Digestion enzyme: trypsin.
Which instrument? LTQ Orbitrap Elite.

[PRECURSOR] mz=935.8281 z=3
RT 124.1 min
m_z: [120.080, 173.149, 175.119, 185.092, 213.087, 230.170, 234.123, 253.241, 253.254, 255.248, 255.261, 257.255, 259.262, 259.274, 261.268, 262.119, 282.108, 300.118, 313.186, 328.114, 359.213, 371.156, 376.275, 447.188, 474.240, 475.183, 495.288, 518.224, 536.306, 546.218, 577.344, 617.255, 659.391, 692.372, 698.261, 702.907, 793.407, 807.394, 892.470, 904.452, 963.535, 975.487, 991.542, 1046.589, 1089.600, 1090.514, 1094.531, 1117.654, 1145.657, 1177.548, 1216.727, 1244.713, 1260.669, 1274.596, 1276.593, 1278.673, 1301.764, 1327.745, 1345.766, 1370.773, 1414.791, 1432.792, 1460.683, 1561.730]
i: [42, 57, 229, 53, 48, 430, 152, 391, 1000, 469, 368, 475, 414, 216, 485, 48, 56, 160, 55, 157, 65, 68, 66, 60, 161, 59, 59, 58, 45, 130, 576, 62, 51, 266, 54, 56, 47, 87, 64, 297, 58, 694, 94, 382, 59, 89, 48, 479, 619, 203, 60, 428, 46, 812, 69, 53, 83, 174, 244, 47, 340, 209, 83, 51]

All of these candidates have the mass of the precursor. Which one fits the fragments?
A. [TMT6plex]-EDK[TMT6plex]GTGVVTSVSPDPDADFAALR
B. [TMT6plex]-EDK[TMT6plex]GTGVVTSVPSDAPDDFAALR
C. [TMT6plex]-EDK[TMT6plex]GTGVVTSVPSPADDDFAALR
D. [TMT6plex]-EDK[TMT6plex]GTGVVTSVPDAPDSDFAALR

Best fit: B

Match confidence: almost certain
Interpreted peaks:
ion	m/z
F immonium	120.080
y1	175.119
PS internal	185.092
PD internal	213.087
intact tag	230.170
PSD-H2O internal	282.108
PSD internal	300.118
PDD internal	328.114
b1	359.213
PSDA internal	371.156
b2	474.240
PDDF internal	475.183
b5²⁺	495.288
PDDFA internal	546.218
y5	577.344
PDDFAA internal	617.255
y6	692.372
y7	807.394
y8	904.452
y9	975.487
b6	1046.589
y10	1090.514
a7	1117.654
b7	1145.657
y11	1177.548
a8	1216.727
b8	1244.713
y12	1274.596
b9-H2O	1327.745
b9	1345.766
b10-H2O	1414.791
b10	1432.792
y14	1460.683
y15	1561.730